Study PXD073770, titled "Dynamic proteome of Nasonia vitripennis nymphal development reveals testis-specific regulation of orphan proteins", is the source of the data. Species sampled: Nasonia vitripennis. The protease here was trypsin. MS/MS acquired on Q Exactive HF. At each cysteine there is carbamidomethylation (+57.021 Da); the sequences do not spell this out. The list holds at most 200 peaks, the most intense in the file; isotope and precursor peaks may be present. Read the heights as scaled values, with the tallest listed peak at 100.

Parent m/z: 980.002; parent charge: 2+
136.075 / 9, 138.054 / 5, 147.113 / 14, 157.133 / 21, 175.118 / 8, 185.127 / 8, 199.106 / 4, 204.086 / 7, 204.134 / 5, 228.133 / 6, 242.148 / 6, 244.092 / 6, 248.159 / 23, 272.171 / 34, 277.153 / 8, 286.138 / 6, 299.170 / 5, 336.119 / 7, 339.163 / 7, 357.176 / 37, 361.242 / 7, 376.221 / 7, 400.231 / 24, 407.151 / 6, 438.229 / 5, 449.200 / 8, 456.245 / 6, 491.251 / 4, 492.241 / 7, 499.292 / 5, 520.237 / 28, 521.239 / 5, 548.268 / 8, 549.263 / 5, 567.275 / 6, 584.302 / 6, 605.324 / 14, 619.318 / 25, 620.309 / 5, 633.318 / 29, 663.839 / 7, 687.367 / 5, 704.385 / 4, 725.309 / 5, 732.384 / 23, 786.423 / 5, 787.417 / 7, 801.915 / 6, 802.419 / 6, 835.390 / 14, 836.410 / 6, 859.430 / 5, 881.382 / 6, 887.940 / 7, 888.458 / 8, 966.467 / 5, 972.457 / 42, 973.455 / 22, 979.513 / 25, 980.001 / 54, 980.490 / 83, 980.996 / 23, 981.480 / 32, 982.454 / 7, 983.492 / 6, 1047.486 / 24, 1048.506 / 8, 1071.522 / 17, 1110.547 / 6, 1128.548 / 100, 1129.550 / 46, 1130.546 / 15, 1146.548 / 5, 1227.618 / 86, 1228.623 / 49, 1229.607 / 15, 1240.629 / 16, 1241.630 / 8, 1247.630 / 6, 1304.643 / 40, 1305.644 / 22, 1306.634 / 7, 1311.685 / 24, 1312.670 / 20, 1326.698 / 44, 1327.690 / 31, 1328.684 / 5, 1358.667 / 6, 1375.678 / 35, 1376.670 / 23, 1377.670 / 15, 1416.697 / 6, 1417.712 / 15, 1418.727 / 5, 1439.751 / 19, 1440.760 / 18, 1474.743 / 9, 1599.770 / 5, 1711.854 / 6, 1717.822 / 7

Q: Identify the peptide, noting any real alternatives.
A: ALGDYLVVGVHTDEEITK
Conf.: good

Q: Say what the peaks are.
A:
136.075  immonium Y
147.113  y(1)
157.133  a(2)
185.127  b(2)
242.148  b(3)
248.159  y(2)
277.153  int. YL
286.138  int. LGD
336.119  int. GDY
339.163  b(4)-H2O
357.176  b(4)
361.242  y(3)
376.221  int. YLV
449.200  int. LGDY
491.251  int. DYLV
492.241  a(5)
520.237  b(5)
521.239  b(5) isotope
605.324  a(6)
619.318  y(5)
633.318  b(6)
663.839  y(12)++
732.384  b(7)
801.915  y(14)++
802.419  y(14)++ isotope
835.390  y(7)
859.430  y(15)++
887.940  y(16)++
972.457  y(8)
973.455  y(8) isotope
980.001  precursor++
1071.522  y(9)
1110.547  y(10)-H2O
1128.548  y(10)
1129.550  y(10) isotope
1130.546  y(10) 2nd isotope
1227.618  y(11)
1228.623  y(11) isotope
1326.698  y(12)
1327.690  y(12) isotope
1328.684  y(12) 2nd isotope
1439.751  y(13)
1440.760  y(13) isotope
1711.854  b(16)
1717.822  y(15)

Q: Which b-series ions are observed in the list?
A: b2, b3, b4, b5, b6, b7 and b16.

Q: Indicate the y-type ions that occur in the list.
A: y1, y2, y3, y5, y7, y8, y9, y10, y11, y12, y13, y14, y15 and y16.